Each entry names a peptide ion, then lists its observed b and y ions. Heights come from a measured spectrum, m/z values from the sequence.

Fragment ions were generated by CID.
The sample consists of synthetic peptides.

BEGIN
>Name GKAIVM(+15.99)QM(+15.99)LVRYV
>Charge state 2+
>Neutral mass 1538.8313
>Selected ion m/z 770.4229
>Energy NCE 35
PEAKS
257.161[3] b3+
281.150[2] y2+
370.245[12] b4+
437.251[70] y3+
446.225[1] b8++
469.313[14] b5+
536.270[25] y8++
536.319[25] y4+
552.301[9] b10++
616.349[13] b6+
630.352[56] b11++
642.346[2] y10++
649.403[14] y5+
677.865[3] y11++
711.883[100] b12++
741.912[5] y12++
744.407[14] b7+
796.439[9] y6+
891.443[5] b8+
924.497[17] y7+
1004.527[13] b9+
1071.533[26] y8+
1103.595[36] b10+
1170.601[33] y9+
1259.696[1] b11+
1283.685[10] y10+
1354.722[10] y11+
1422.760[1] b12+
END

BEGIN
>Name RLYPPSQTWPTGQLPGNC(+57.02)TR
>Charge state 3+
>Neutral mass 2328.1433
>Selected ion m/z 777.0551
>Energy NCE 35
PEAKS
265.658[1] b4++
270.192[2] b2+
276.167[2] y2+
304.134[1] y5++
314.184[1] b5++
352.661[12] y6++
409.203[3] y7++
421.730[1] b7++
433.256[10] b3+
436.197[2] y3+
472.253[5] b8++
473.232[1] y8++
530.309[1] b4+
550.240[5] y4+
552.267[2] y10++
565.293[21] b9++
600.793[42] y11++
607.262[6] y5+
627.361[2] b5+
664.343[9] b11++
692.854[10] b12++
693.833[7] y12++
704.314[66] y6+
714.393[8] b6+
756.883[15] b13++
813.425[100] b14++
817.398[8] y7+
842.452[4] b7+
900.428[2] y16++
943.500[12] b8+
945.457[7] y8+
947.484[4] b17++
948.955[9] y17++
1002.479[3] y9+
1030.486[3] y18++
1087.028[1] y19++
1103.526[4] y10+
1129.579[21] b9+
1200.579[23] y11+
1226.632[1] b10+
1327.679[2] b11+
1386.658[1] y12+
1487.706[1] y13+
1512.759[1] b13+
1625.844[3] b14+
END

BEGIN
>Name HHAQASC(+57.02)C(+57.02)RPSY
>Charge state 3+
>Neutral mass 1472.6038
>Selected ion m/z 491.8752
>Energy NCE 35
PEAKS
182.081[21] y1+
237.614[34] b4++
269.113[5] y2+
273.133[41] b5++
275.125[20] b2+
316.649[59] b6++
341.652[18] y5++
346.162[6] b3+
366.166[34] y3+
396.664[37] b7++
421.668[55] y6++
465.184[63] y7++
474.221[70] b4+
476.679[38] b8++
500.702[7] y8++
522.267[28] y4+
545.258[45] b5+
554.730[78] b9++
564.732[6] y9++
600.250[9] y10++
603.256[6] b10++
632.290[19] b6+
646.772[100] b11++
668.780[2] y11++
682.298[88] y5+
792.321[5] b7+
842.328[62] y6+
929.360[19] y7+
1000.398[4] y8+
END